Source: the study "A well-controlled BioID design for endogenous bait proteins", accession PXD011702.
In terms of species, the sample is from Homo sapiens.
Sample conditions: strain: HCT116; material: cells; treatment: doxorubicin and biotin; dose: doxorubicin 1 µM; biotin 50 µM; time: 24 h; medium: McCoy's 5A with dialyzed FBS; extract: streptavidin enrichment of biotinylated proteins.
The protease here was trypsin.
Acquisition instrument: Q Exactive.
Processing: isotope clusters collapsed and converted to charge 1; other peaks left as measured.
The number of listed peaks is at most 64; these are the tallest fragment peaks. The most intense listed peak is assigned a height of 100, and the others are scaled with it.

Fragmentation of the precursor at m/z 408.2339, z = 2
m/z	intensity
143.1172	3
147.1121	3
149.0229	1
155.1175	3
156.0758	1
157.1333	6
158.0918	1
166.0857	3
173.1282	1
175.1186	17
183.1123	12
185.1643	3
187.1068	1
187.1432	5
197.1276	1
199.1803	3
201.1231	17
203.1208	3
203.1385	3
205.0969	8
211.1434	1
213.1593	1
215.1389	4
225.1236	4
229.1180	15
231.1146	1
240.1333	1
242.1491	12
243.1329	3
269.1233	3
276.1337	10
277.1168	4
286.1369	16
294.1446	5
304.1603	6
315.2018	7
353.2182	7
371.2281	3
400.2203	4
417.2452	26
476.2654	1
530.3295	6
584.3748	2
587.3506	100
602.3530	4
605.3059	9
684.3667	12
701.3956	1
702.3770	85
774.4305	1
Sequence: IDGILER
ID confidence: 0.55
Other candidates: LDGLLER (prob. 0.40)
Neutral mass: 814.453 Da
Marked peaks under the best match:
y(1)-17 158.0918
y(1) 175.1186
a(2) 201.1231
int(LE-28) 215.1389
int(LE-18) 225.1236
b(2) 229.1180
int(LE) 243.1329
b(3) 286.1369
y(2) 304.1603
y(3)-17 400.2203
y(3) 417.2452
y(4) 530.3295
y(5) 587.3506
y(6)-18 684.3667
y(6) 702.3770